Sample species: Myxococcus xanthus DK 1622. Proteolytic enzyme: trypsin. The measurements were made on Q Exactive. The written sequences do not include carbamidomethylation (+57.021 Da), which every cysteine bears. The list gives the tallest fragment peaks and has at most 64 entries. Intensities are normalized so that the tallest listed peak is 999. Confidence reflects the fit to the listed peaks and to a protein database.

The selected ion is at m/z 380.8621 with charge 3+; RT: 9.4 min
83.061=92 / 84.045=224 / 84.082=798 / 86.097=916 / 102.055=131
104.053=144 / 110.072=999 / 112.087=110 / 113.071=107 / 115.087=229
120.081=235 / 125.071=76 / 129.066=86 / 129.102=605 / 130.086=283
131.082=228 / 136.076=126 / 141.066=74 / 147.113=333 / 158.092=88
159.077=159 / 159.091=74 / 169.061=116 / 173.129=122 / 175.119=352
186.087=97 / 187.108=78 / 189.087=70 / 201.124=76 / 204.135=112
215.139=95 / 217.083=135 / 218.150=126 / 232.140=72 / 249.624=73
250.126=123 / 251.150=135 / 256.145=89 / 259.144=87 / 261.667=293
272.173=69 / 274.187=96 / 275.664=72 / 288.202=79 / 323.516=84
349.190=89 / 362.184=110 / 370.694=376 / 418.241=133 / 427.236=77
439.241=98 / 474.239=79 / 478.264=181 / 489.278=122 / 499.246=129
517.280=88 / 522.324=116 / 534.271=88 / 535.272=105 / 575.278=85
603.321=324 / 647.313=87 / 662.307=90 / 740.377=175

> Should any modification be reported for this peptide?
No modifications to list.

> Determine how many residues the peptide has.
11 residues in total.

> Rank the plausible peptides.
1. ASELHNAGVSR (prob. 99%)

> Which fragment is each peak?
  175.119 y1
  418.241 y4
  489.278 y5
  603.321 y6
  740.377 y7
  370.694 y7^2
  427.236 y8^2
  535.272 y10^2
  159.077 b2
  158.092 y1-17
  362.184 y7-17^2
  141.066 b2-18
  131.082 a2
  84.045 imm E-18
  86.097 imm L/I
  102.055 imm E
  110.072 imm H
  112.087 imm R-17

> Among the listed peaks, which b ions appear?
b2.

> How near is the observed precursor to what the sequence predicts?
theoretical_mz=380.8634; error=-3.4 ppm.

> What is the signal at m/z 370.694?
It is y7^2 at m/z 370.694: the last 7 residues (HNAGVSR), charge 2+.

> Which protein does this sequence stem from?
Amino acid adenyltransferase (MXAN_4305, Q1D4E3), residues 109 to 119.